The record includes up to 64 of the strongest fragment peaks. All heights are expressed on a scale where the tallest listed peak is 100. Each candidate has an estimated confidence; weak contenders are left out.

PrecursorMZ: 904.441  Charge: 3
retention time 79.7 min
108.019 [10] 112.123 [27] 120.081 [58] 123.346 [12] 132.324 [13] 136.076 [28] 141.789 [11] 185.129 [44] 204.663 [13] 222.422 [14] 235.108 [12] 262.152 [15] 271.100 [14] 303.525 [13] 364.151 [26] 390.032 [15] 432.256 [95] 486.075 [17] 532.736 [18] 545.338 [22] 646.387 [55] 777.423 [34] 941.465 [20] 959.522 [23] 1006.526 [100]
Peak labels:
262.15: y2
432.26: y4
545.34: y5
646.39: y6
777.42: y7
1006.53: y9
185.13: b2
235.11: internal-YA
364.15: internal-AEY
120.08: imm(F)
136.08: imm(Y)
Putative peptide: IAEYAEFFSFGTNDLTQMTIGISR [0.45]; alternatively IAEYAEFFSFGTNDLTQMTLGISR [0.45]
The I/L forms fit the peaks equally well.
Observed mass: 2710.301 Da

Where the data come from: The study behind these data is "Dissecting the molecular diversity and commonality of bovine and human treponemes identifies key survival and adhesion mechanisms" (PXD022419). Recorded for this sample: organism: Treponema pedis; material: cell pellet. The proteins were cleaved with trypsin. MS/MS acquired on Q Exactive.